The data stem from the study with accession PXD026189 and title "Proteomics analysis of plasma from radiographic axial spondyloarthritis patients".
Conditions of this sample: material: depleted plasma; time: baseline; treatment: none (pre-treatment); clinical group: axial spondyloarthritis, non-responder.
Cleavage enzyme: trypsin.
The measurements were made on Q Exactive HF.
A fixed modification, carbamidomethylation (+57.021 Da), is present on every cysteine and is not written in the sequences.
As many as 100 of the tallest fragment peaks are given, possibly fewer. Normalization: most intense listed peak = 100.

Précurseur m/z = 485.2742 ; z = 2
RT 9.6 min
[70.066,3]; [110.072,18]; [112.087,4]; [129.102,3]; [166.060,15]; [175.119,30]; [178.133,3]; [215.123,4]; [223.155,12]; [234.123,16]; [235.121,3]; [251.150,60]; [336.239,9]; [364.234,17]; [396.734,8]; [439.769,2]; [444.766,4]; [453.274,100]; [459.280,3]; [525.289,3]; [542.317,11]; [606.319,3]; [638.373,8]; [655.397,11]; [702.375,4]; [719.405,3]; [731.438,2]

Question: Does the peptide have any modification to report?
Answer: Yes. Modification entry: oxidation on M4.

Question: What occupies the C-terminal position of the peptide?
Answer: It is arginine (R).

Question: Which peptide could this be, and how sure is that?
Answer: LHIM(+15.99)AGRR (near certain, 99%)

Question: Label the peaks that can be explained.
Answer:
453.274 p-CH4SO++
251.150 b2+
175.119 y1+
110.072 immonium H
364.234 b3+
223.155 a2+
542.317 y5-CH4SO+
655.397 y6-CH4SO+
336.239 a3+
702.375 y6-NH3+
112.087 immonium R-NH3
719.405 y6+
459.280 y4+
606.319 y5+
731.438 b7-CH4SO+

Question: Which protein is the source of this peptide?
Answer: Hemopexin (HPX, P02790), residues 372 to 379.

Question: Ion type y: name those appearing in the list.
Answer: y1, y4, y5 and y6.